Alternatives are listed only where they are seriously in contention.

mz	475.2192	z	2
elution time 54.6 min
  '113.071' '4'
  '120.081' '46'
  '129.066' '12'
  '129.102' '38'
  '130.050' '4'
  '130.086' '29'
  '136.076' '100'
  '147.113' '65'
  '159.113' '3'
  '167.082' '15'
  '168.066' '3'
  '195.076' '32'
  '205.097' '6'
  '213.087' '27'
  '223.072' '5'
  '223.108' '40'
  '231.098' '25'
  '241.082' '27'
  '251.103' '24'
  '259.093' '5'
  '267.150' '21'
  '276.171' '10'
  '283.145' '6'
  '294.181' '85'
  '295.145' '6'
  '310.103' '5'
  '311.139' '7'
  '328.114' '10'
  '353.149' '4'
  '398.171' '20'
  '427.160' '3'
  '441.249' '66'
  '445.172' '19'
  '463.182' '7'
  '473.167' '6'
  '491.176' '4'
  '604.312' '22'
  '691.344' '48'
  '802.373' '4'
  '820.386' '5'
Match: EESYFFK
Chance of being right: 99%
Runners-up: none in contention
Cleavages seen: 6 of 6
Measured neutral mass: 948.424 Da
Order taken from the database: none
Labelled peaks: 120.081 -> immonium F, 129.102 -> y1-H2O, 130.086 -> y1-NH3, 136.076 -> immonium Y, 147.113 -> y1, 223.108 -> int(SY-CO), 231.098 -> a2, 241.082 -> b2-H2O, 251.103 -> int(SY), 259.093 -> b2, 267.150 -> int(FF-CO), 276.171 -> y2-H2O, 283.145 -> int(YF-CO), 294.181 -> y2, 295.145 -> int(FF), 311.139 -> int(YF), 328.114 -> b3-H2O, 398.171 -> int(SYF), 441.249 -> y3, 491.176 -> b4-H2O, 604.312 -> y4, 691.344 -> y5, 802.373 -> y6-H2O, 820.386 -> y6

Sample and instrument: Peptides were produced with trypsin as the protease. Fragmentation: HCD; instrument: Orbitrap Exploris 480.